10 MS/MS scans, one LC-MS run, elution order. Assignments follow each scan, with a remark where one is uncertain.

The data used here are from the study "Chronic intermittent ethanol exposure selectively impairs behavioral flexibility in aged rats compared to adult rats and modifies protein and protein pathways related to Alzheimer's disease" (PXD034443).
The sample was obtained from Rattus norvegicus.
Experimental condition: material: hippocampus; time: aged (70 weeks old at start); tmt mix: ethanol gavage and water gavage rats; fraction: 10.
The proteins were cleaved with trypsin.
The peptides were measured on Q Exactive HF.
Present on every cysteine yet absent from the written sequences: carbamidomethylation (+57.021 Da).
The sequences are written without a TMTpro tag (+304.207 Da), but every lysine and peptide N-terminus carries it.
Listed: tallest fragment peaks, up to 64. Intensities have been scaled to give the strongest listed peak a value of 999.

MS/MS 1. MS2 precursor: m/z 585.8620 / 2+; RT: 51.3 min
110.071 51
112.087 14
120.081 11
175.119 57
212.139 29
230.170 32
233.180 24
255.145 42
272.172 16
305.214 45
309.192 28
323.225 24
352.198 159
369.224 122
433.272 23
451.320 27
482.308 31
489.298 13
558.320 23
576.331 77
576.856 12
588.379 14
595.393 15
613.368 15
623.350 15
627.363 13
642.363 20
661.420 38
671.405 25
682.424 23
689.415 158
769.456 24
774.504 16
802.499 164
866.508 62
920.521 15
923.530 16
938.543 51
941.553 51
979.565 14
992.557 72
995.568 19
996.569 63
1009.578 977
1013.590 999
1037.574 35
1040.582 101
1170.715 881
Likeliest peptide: PSSILPPR
Estimated confidence: 0.99
Lower-ranked matches: -
Calculated monoisotopic mass: 1169.7093 Da
Precursor mass error: +0.1 ppm
Interpreted peaks:
1170.715  p
802.499  b5
352.198  y3-NH3
689.415  b4
369.224  y3
576.331  b3
175.119  y1
305.214  tag ion
255.145  y2-NH3
661.420  a4
482.308  y4
671.405  b4-H2O
769.456  y7
558.320  b3-H2O
682.424  y6
272.172  y2
774.504  a5
595.393  y5
112.087  R-NH3 immonium
489.298  b2
576.856  p-H2O 2+

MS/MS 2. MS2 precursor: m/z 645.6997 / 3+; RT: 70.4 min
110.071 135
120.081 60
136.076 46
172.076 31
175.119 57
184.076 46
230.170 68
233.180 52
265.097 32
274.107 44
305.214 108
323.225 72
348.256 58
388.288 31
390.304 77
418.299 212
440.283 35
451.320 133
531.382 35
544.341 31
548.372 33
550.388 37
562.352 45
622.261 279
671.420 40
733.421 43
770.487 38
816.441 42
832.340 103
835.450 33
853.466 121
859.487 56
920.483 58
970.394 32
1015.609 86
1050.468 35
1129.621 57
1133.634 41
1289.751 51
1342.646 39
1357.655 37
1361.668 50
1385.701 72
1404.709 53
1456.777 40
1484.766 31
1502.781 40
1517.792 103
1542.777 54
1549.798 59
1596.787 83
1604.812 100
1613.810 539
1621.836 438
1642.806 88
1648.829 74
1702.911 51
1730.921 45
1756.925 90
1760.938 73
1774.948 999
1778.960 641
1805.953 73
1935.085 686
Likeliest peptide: no peptide assigned

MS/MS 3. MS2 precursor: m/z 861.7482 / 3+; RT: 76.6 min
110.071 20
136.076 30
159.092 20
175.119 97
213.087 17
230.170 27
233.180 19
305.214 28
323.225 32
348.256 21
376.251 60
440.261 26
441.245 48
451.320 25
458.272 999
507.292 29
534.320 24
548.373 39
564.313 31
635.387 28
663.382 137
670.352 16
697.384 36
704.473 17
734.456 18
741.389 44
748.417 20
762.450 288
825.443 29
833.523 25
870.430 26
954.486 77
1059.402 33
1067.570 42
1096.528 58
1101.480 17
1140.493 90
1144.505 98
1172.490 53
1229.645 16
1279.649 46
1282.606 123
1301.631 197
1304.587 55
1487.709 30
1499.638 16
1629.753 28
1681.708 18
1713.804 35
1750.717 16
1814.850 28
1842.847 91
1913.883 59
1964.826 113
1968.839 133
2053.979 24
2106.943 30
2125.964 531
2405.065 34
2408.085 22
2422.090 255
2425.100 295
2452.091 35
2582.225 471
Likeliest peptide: ATGYQELPDWPEEAPDPSVR with a sodium ion in place of a proton (+21.982 Da) (unlocalised)
Estimated confidence: 0.90
Lower-ranked matches: -
Interpreted peaks:
458.272  y4
2125.964  b16
1301.631  b9
1282.606  y11
175.119  y1
1842.847  b13
954.486  b6
376.251  b1
1913.883  b14
1096.528  y10
441.245  y4-NH3
741.389  y7
1067.570  b7
697.384  b4
1713.804  b12
1487.709  b10
2106.943  y18
136.076  Y immonium
825.443  b5
305.214  tag ion
1629.753  y14
1814.850  a13
440.261  y4-H2O
870.430  y8
534.320  b3
348.256  a1
159.092  W immonium
213.087  internal PD
1499.638  y13-NH3
670.352  y6

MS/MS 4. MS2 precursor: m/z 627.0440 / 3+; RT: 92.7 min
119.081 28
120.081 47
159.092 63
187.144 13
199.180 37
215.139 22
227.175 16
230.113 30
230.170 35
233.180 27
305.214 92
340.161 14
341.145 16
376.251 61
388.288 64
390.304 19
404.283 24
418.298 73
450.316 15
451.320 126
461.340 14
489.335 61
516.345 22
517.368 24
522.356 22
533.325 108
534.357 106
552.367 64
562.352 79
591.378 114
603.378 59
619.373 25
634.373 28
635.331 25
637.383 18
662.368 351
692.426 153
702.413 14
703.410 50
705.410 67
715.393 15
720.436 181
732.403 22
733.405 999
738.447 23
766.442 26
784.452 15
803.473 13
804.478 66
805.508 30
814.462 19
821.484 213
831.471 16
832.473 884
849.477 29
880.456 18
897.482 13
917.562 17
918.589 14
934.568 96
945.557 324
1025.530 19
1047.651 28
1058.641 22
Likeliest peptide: none found

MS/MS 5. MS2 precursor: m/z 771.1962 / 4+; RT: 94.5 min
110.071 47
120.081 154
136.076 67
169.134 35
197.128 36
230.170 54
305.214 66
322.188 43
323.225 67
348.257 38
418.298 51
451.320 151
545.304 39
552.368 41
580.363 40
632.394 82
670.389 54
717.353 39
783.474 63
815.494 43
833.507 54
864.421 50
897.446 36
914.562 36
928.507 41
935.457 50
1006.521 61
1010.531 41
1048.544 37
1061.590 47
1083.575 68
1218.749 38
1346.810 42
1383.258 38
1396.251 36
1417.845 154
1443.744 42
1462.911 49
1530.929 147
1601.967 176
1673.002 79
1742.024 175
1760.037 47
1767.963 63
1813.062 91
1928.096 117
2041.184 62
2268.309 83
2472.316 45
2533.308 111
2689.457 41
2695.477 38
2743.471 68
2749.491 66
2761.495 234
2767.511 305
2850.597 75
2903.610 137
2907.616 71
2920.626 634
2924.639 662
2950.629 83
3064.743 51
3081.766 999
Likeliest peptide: LIKEELQSQVELLNSFEK, carrying a sodium ion in place of a proton (+21.982 Da) at an undetermined site
Estimated confidence: 0.40
Lower-ranked matches: -
Interpreted peaks:
3081.766  p
120.081  F immonium
451.320  y1
1928.096  b11
2268.309  b14
305.214  tag ion
2041.184  b12
418.298  b1
1462.911  b7
1760.037  b10-NH3
928.507  y5
580.363  y2

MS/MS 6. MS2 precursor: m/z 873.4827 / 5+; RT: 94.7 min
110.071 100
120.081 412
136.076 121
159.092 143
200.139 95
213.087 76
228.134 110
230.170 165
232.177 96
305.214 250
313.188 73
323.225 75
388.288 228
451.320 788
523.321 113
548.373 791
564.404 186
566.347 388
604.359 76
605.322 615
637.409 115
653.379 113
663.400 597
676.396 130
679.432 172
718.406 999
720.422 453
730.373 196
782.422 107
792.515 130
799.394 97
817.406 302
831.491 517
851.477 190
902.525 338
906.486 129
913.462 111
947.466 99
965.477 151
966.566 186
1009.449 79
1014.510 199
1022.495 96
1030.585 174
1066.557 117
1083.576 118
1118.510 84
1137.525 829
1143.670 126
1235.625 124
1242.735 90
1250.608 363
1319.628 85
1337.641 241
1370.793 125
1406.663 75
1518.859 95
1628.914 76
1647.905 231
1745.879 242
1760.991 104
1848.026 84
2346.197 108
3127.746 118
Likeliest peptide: DNALLAQLIQDKLDAYKADDPTMGEGPDK via the M+1 peak
Estimated confidence: 0.99
Lower-ranked matches: -
Calculated monoisotopic mass: 4361.3571 Da
Interpreted peaks:
718.406  b4
451.320  y1
605.322  b3
663.400  y3
831.491  b5
720.422  y4
566.347  y2
902.525  b6
305.214  tag ion
966.566  b12 2+
1030.585  b7
676.396  internal QDK
906.486  y6
1143.670  b8
1235.625  y9
136.076  Y immonium
3127.746  b20
213.087  internal DP
313.188  internal LAQ

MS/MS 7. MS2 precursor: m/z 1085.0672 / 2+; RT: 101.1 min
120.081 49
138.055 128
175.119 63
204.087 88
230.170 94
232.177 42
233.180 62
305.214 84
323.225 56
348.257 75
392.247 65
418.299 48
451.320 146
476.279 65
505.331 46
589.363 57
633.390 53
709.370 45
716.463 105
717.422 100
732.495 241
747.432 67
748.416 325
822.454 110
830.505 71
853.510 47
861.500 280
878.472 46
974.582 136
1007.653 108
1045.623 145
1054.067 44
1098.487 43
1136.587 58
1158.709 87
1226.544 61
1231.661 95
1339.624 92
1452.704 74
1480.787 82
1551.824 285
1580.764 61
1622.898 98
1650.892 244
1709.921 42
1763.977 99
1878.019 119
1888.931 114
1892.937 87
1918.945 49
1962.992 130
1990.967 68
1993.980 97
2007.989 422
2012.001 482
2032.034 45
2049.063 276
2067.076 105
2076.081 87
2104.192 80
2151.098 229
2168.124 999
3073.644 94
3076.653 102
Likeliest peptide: no reliable match

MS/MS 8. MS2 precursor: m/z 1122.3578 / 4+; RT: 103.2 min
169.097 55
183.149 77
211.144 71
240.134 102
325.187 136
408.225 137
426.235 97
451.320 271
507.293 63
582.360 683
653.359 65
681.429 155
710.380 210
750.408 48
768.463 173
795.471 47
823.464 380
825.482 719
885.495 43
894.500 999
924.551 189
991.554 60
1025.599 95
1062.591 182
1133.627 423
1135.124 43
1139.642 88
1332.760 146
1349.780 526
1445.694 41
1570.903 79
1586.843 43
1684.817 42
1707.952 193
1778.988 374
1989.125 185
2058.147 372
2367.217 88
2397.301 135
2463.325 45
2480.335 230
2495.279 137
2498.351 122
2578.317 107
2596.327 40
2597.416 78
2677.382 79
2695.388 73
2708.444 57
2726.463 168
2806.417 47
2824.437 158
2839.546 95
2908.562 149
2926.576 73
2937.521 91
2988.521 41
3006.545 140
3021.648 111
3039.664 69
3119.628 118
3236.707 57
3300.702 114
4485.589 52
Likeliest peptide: NSFGLAPAAPLQVHAPLS(+79.97)PNQTVEISLPLNTVGSVMK
Estimated confidence: 0.98
Lower-ranked matches: -
Calculated monoisotopic mass: 4485.3992 Da
Precursor mass error: +0.6 ppm
Interpreted peaks:
894.500  b6
825.482  y5
582.360  y2
1349.780  y10
1133.627  b9
823.464  b5
1778.988  b15
2058.147  b18-H3PO4
451.320  y1
710.380  b4
1707.952  b14
924.551  y6
1989.125  b17
1062.591  b8
768.463  y4
2726.463  b24-H3PO4
2824.437  b24
681.429  y3
1332.760  y10-NH3
3006.545  b26-H2O
2495.279  b21
325.187  internal PLN
2397.301  b21-H3PO4
2498.351  b22-H3PO4
3119.628  b27-H2O
2578.317  b22-H2O
240.134  internal APA
426.235  internal PLNT
1025.599  y7
2839.546  b25-H3PO4
2937.521  b25
1139.642  y8
2367.217  b20
1570.903  b13
2677.382  b23-H2O
2597.416  b23-H3PO4
183.149  internal PL-CO
2695.388  b23
2926.576  b26-H3PO4
211.144  internal PL
3039.664  b27-H3PO4
653.359  b3
991.554  b7
2708.444  y22
169.097  internal AP
795.471  a5
2806.417  b24-H2O
1135.124  b20-H3PO4 2+
2596.327  b22

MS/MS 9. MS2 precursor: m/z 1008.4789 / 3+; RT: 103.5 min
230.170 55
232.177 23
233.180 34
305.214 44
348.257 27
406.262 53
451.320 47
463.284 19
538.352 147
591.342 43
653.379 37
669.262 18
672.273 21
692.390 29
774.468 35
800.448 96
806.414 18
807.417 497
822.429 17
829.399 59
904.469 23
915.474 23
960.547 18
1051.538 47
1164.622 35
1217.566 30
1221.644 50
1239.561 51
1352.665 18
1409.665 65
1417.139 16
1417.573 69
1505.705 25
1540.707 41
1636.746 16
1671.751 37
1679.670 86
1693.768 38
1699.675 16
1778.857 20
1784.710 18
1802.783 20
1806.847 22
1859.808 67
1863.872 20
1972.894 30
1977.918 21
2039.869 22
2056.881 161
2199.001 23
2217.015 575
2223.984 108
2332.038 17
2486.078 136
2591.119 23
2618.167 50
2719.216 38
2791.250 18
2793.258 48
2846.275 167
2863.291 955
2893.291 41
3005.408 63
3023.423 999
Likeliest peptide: unassigned

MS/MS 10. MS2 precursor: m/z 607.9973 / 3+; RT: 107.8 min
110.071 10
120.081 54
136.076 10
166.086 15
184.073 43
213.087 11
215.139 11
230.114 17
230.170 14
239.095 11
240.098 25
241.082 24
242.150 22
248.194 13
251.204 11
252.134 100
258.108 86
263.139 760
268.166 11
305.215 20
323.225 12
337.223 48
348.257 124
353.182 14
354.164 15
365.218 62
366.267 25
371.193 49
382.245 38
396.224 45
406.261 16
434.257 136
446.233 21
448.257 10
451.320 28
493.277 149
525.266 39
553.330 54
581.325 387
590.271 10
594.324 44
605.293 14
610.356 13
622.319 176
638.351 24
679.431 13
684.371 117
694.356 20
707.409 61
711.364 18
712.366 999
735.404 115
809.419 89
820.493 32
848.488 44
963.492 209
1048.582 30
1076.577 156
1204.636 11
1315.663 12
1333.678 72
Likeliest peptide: EFMPPGLQELIPF
Estimated confidence: 0.99
Lower-ranked matches: -
Calculated monoisotopic mass: 1820.9707 Da
Precursor mass error: -0.4 ppm
Interpreted peaks:
712.366  b3
263.139  y2
581.325  b2
963.492  b6
622.319  internal PPGLQE
1076.577  b7
493.277  internal PPGLQ
434.257  b1
684.371  a3
252.134  internal PPG
809.419  b4
258.108  internal QE
1333.678  b9
365.218  internal PPGL
553.330  a2
120.081  F immonium
371.193  internal LQE
396.224  internal PGLQ
525.266  internal PGLQE
1048.582  a7
240.098  internal QE-H2O
638.351  internal PGLQEL
242.150  internal LQ
305.215  tag ion
694.356  b3-H2O
230.114  internal QE-CO
406.261  a1
166.086  y1
353.182  internal LQE-H2O
1315.663  b9-H2O
1204.636  b8
268.166  internal PGL